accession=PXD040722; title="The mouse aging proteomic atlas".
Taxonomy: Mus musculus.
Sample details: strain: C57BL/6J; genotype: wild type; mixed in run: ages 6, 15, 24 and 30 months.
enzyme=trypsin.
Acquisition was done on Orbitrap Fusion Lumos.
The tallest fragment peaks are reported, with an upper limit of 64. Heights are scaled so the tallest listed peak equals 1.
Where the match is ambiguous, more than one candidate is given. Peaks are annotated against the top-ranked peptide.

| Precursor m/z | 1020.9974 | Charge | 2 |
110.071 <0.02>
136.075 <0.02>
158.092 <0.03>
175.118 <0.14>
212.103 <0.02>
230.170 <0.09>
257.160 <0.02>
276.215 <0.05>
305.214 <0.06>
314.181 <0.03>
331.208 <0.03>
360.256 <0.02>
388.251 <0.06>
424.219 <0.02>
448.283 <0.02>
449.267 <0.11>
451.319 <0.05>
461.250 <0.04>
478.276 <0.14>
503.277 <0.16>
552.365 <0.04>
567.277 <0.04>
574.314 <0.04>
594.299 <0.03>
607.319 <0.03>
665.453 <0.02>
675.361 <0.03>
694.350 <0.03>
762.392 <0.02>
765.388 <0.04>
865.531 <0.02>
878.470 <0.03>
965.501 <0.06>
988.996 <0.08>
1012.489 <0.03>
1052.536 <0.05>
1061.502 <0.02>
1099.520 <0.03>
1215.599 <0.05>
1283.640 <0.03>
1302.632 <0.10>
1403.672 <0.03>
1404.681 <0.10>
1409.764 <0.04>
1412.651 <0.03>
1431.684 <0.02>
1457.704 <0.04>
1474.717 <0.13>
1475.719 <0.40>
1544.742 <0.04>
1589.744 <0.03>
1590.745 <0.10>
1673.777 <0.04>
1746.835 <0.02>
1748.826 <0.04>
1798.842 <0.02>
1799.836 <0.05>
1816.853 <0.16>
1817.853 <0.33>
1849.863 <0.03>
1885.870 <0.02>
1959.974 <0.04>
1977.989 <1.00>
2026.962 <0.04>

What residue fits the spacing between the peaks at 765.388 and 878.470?
The residue matching the gap of 113.082 is leucine or isoleucine (L/I), residue mass 113.084.

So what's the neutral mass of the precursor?
The expression (m/z − 1.00728) × 2 evaluates to 2039.980 Da.

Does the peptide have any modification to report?
Yes, the peptide carries a TMTpro tag on the N-terminus and oxidation on M1.

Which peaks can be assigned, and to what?
175.118 is y(1), 331.208 is y(3), 478.276 is y(4), 607.319 is y(5), 694.350 is y(6), 765.388 is y(7), 878.470 is y(8), 965.501 is y(9), 1052.536 is y(10), 1215.599 is y(11), 1302.632 is y(12), 1403.672 is y(13), 1474.717 is y(14), 1589.744 is y(15), 567.277 is b(2), 158.092 is y(1)-NH3, 257.160 is y(2)-NH3, 314.181 is y(3)-NH3, 461.250 is y(4)-NH3, 503.277 is b(2)-CH4SO, 574.314 is b(3)-CH4SO, 675.361 is b(4)-CH4SO, 762.392 is b(5)-CH4SO, 1099.520 is b(8)-CH4SO, 1283.640 is b(10)-CH4SO, 988.996 is parent-CH4SO²⁺, 1012.489 is parent-NH3²⁺, 136.075 is Y immonium, 305.214 is intact tag

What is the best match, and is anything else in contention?
[TMTpro]-M[Oxidation]DATSYSSIASEFGVR - very high, 99%

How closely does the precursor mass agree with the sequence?
We calculate m/z 1020.9970, so the error is +0.4 ppm.